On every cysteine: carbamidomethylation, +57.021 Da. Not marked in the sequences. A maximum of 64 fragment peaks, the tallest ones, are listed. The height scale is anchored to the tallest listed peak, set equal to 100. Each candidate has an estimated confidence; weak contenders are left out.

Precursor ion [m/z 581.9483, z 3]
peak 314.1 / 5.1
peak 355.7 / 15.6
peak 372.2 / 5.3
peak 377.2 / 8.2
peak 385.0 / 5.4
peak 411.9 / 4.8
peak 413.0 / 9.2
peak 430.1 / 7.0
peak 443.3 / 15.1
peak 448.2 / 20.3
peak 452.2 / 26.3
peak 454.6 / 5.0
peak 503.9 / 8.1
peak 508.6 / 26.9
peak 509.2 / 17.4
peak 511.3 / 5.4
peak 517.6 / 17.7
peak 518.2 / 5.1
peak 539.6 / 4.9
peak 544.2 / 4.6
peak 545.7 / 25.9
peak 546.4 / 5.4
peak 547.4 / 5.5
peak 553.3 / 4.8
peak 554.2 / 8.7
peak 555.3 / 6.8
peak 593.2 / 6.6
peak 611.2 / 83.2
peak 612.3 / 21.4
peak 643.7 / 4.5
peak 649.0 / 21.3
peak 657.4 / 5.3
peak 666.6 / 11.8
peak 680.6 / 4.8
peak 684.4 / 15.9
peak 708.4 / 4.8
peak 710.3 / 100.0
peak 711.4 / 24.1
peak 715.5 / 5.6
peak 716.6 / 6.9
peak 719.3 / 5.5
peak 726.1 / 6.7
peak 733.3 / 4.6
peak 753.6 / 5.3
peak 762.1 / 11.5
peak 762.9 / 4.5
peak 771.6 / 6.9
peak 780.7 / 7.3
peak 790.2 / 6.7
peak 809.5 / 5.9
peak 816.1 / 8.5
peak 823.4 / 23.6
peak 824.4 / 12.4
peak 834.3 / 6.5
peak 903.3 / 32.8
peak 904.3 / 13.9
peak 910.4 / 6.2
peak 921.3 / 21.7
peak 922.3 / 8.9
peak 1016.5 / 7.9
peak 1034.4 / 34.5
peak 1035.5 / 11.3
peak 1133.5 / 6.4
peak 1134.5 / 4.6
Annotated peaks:
* 377.2 = y3 +TEK
* 448.2 = y4 +A
* 611.2 = y5 +Y
* 710.3 = y6 +V
* 355.7 = y6^2
* 823.4 = y7 +I
* 910.4 = y8 +S
* 666.6 = y11^2 +CCT
* 816.1 = y14^2 +AEV
* 314.1 = b3 +IAE
* 733.3 = b6 +VCC
* 834.3 = b7 +T
* 921.3 = b8 +S
* 1034.4 = b9 +I
* 517.6 = b9^2
* 1133.5 = b10 +V
* 649.0 = b11^2 +Y
* 684.4 = b12^2 +A
* 430.1 = y4-18
* 593.2 = y5-18
* 903.3 = b8-18
* 452.2 = b8-18^2
* 508.6 = b9-18^2
* 612.3 = y5+i
* 711.4 = y6+i
* 824.4 = y7+i
* 904.3 = b8-18+i
* 922.3 = b8+i
* 1035.5 = b9+i
* 1134.5 = b10+i
Candidate: IAEVCCTSIVYATEK
Confidence in the match: possible
Also possible: LAEVCCTSIVYATEK (possible)
Observed mass: 1742.823 Da

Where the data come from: Organisms in this study: Mus musculus and Rattus norvegicus. Recorded for this sample: material: brain membrane fraction; treatment: affinity purification with anti-TAFA1; method: Orbitrap Elite, CID top10. Digest: trypsin. Dissociation method: CID. Fragment tolerance: 0.5 m/z.